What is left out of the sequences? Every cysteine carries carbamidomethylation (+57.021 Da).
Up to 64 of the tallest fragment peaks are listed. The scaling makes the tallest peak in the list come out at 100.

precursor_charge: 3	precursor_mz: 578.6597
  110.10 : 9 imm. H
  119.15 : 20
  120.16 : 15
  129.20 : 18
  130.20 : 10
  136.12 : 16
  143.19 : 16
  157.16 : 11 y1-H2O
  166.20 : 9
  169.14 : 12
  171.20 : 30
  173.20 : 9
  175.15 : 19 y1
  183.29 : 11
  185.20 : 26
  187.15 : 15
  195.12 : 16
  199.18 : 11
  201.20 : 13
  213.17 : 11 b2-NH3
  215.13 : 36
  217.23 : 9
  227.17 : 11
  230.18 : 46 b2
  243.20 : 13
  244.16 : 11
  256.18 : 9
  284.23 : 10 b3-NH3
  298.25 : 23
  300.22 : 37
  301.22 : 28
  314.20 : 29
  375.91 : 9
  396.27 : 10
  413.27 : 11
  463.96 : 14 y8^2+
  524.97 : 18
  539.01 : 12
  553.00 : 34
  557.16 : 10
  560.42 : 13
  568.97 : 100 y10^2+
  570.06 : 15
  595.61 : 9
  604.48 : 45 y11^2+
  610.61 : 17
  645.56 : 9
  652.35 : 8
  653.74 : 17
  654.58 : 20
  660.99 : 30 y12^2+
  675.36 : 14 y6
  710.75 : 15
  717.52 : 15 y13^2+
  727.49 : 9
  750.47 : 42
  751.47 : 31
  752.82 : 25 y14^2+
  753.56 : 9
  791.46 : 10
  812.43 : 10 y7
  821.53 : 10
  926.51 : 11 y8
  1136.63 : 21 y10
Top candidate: TQALLAPLNHSQTALR (prob. 0.99)
Calculated mass: 1732.9584 Da
Matched intensity: 33%
Cleavages seen: 9 of 15
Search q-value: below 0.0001
Neutral mass: 1732.957 Da
Residues the ladder does not order: T1-Q2, P7-L8, S11-L15

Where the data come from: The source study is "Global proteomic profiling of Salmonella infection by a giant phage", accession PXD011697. This one is from Salmonella phage SPN3US. Sample conditions: material: cells; medium: M9CA medium with glucose. Digestion: trypsin. MS instrument: Orbitrap Fusion Lumos. MS2 resolution: low (0.5 m/z tolerance).